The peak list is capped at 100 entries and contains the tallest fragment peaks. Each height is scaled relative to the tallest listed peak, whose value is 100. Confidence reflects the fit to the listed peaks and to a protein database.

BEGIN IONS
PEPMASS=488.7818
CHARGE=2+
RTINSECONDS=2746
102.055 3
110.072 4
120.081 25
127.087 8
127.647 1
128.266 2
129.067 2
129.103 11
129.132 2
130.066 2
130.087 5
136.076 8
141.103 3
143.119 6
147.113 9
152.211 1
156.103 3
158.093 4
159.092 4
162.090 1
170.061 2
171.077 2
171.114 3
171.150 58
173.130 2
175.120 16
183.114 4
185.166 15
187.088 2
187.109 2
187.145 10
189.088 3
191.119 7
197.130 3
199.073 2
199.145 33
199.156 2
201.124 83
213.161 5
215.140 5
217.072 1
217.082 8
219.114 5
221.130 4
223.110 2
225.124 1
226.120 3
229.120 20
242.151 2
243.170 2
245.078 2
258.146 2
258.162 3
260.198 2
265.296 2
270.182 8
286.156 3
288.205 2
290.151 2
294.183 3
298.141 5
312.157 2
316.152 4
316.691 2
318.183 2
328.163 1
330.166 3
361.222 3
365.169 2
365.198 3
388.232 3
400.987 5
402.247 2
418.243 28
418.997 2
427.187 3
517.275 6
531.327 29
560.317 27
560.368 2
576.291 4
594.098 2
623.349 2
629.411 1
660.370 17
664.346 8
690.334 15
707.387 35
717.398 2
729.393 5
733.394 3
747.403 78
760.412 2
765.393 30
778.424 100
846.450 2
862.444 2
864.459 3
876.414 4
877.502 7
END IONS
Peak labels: 175.120: y1, 288.205: y2, 402.247: y3, 560.317: y5, 707.387: y6, 778.424: y7, 199.145: b2, 270.182: b3, 158.093: y1-NH3, 760.412: y7-H2O, 171.150: a2, 290.151: int AFA, 318.183: int VAF, 120.081: imm. F
Suggested sequence: VVAFASNLR (firm)
PTMs: none
Chemical formula: C44H73N13O12
Calculated monoisotopic mass: 975.5502 Da
Mass error: -1.1 ppm
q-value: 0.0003
Measured neutral mass: 975.549 Da
Another precursor seems to contribute: DLSELGSVR (2+), giving 229.120: b2, 316.152: b3, 361.222: y3, 418.243: y4, 531.327: y5, 660.370: y6, 747.403: y7

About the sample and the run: Protease used: trypsin. Fragmentation was carried out by HCD, with Orbitrap Fusion as the instrument.